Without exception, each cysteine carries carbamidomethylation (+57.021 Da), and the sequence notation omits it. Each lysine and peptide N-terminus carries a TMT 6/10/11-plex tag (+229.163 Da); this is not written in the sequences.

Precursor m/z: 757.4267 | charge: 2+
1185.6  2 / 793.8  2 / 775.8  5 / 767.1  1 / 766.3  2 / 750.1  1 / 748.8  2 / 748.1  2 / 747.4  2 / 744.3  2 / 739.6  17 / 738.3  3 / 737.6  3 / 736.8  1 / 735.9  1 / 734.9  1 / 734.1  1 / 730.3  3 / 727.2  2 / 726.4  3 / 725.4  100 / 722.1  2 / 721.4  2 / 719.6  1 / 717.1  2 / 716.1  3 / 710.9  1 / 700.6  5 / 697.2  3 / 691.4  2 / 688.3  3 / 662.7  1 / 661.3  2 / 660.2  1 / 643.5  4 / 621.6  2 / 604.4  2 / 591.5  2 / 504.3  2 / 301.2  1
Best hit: not identified
Observed mass: 1512.839 Da

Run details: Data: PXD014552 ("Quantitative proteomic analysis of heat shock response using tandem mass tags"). The sample was taken from Saccharomyces cerevisiae. Yeast proteome changes during the heat shock response were quantified with TMT 2-plex labelling to assess the precision of peptide-level quantitation using multinotch MS3. Each labelled mix combines two conditions, was fractionated by basic-pH reversed-phase chromatography, and was analysed as a series of fractions; three such experiments were run. Sample details: run type: fraction series; method: TMT 2-plex, multinotch SPS-MS3, Orbitrap Fusion; fraction: super-fraction 4. Low-resolution MS/MS; allow 0.5 m/z on fragment masses.